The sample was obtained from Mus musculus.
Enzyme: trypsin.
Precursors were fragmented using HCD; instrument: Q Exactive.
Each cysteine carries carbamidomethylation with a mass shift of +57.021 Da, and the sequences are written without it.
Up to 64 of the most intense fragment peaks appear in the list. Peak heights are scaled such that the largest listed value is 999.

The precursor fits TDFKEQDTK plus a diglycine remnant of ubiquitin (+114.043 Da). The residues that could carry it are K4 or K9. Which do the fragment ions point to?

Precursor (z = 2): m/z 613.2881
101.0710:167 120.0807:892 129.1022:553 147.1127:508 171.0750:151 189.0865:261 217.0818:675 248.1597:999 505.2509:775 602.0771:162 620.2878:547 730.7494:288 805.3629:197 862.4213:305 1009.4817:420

Localized to K4: TDFK(+114.04)EQDTK. Ion evidence (y1 at 147.1127, y2 at 248.1597 and y5 at 620.2878) fits K4, not K9.

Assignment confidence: 99%
Fragment ions:
* 147.1127 = y1 +K
* 248.1597 = y2 +T
* 620.2878 = y5 +EQD
* 862.4213 = y6 +K(+114.04)
* 505.2509 = y7 2+ +F
* 217.0818 = b2 +TD
* 129.1022 = y1-H2O
* 189.0865 = a2
* 101.0710 = immonium Q
* 120.0807 = immonium F